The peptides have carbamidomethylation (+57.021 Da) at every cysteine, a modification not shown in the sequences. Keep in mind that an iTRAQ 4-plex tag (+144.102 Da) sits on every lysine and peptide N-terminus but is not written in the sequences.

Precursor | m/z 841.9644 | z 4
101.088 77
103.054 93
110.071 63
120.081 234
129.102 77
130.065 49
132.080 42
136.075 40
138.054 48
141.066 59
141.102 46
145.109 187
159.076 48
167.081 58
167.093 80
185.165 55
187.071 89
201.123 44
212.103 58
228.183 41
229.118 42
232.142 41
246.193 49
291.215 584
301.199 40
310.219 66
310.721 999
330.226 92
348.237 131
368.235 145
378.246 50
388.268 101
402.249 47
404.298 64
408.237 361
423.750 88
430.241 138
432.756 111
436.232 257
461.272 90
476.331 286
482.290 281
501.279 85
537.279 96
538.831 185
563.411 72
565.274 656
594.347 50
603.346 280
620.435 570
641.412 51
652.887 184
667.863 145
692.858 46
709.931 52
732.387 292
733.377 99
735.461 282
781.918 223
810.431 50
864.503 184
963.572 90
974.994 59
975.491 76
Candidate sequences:
- SGFEPASLKEEVGEEAIVELVENGKK (almost certain)
Mods: only the fixed ones
Theoretical neutral mass: 3363.8261 Da
Precursor error: +0.7 ppm
From protein: Myosin-9 (MYH9, P35579)
Residues: 39-64
Stretches of unproven order: G2-F3, P5-K9, E14-A16, I17-N23
Ion assignments:
101.088 77 ?
103.054 93 ?
110.071 63 ?
120.081 234 imm(F)
129.102 77 ?
130.065 49 ?
132.080 42 ?
136.075 40 ?
138.054 48 ?
141.066 59 int. AS-H2O
141.102 46 ?
145.109 187 tag ion
159.076 48 int. AS
167.081 58 ?
167.093 80 ?
185.165 55 ?
187.071 89 int. GE
201.123 44 int. SL
212.103 58 ?
228.183 41 ?
229.118 42 int. EV
232.142 41 b1
246.193 49 ?
291.215 584 y1
301.199 40 ?
310.219 66 ?
310.721 999 y3^2+
330.226 92 int. GK
348.237 131 ?
368.235 145 ?
378.246 50 ?
388.268 101 ?
402.249 47 int. KE
404.298 64 ?
408.237 361 a3
423.750 88 y5-NH3^2+
430.241 138 ?
432.756 111 ?
436.232 257 b3
461.272 90 ?
476.331 286 ?
482.290 281 ?
501.279 85 ?
537.279 96 a4
538.831 185 ?
563.411 72 y2
565.274 656 b4
594.347 50 ?
603.346 280 b9^2+
620.435 570 y3
641.412 51 int. PASLK
652.887 184 ?
667.863 145 b10^2+
692.858 46 ?
709.931 52 ?
732.387 292 b11^2+
733.377 99 ?
735.461 282 ?
781.918 223 b12^2+
810.431 50 b13^2+
864.503 184 ?
963.572 90 ?
974.994 59 b16^2+
975.491 76 b16^2+ iso1

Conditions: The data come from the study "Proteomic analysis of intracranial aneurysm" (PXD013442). The biological source of the sample is Homo sapiens. Sample details: material: brain vessel tissue; groups in itraq mix: control and three intracranial aneurysm subgroups (pooled). The sample was digested using trypsin. Spectra from LTQ Orbitrap, fragmentation method HCD.